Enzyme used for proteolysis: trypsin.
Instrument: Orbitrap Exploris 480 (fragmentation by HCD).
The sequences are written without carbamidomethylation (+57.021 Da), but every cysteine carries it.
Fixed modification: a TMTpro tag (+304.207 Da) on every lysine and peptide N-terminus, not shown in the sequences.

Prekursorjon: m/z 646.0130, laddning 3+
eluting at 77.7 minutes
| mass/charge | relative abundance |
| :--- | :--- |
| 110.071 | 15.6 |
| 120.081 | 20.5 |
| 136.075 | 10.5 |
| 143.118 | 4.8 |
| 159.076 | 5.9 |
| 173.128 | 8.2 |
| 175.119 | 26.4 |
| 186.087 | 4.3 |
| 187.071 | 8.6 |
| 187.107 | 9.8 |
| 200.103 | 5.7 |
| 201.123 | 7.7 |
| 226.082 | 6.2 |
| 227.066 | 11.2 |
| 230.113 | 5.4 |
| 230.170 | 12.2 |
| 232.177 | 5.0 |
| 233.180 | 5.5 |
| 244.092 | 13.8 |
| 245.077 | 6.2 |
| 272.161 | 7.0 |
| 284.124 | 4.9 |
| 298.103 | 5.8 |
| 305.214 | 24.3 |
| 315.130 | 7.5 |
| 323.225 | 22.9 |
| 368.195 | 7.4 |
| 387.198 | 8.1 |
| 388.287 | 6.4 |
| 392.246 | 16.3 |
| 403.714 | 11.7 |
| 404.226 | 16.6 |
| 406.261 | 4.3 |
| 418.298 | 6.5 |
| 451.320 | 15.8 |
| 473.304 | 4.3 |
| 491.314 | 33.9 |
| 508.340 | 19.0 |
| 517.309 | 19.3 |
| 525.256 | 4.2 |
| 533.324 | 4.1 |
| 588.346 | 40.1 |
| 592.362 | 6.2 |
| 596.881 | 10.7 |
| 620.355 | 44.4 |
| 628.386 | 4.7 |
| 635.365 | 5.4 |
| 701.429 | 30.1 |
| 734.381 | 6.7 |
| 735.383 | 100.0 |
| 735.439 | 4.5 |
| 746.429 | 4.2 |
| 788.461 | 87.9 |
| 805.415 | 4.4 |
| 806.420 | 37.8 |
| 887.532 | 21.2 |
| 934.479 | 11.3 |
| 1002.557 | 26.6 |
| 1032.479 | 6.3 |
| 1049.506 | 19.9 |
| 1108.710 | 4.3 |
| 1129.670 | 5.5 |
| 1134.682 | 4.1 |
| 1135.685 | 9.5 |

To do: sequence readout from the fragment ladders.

The precursor is at m/z 646.0130, its charge is 3+, and its neutral mass is 1935.017 Da.

y ladder, read from the C-terminal end, beginning with water plus a proton (19.018):
y1 175.119: +156.101 = R
y3 404.226: +229.107 = tentatively Q + T, order unknown
y4 517.309: +113.083 = L/I
y5 588.346: +71.037 = A
y6 701.429: +113.083 = L/I
y7 788.461: +87.032 = S
y8 887.532: +99.071 = V
y9 1002.557: +115.025 = D
Difference between MH+ and the last y ion: 933.47 = a gap, not read here

Starting from a proton (1.007), the b series reads from the N-terminus:
b1 392.246: +391.239 = S with the terminal +304.21
b2 491.314: +99.068 = V
b3 620.355: +129.041 = E
b4 735.383: +115.028 = D
b5 806.420: +71.037 = A
b6 934.479: +128.059 = Q
b7 1049.506: +115.027 = D

Combined: SVEDAQDVSLAL<gap 229.107>R. These steps give only the mass of each gap. Read L as L or I.

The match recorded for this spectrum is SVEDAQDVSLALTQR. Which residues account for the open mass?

229.107: TQ, 229.106 by calculation
The peptide's calculated mass is 1935.023 Da.

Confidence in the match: secure
Fragment matches:
internal DA-CO 159.076
internal SL-CO 173.128
y1 175.119
internal DA 187.071
internal VS 187.107
internal AQ 200.103
internal SL 201.123
internal ED-H2O 227.066
internal TQ 230.113
internal QD 244.092
internal ED 245.077
internal SLA 272.161
cleaved tag 305.214
internal DAQ 315.130
y3-NH3 387.198
b1 392.246
y3 404.226
b2-H2O 473.304
b2 491.314
y4 517.309
y5 588.346
a3 592.362
b3 620.355
y6 701.429
b4 735.383
y7 788.461
b5 806.420
y8 887.532
b6 934.479
y9 1002.557
b7-NH3 1032.479
b7 1049.506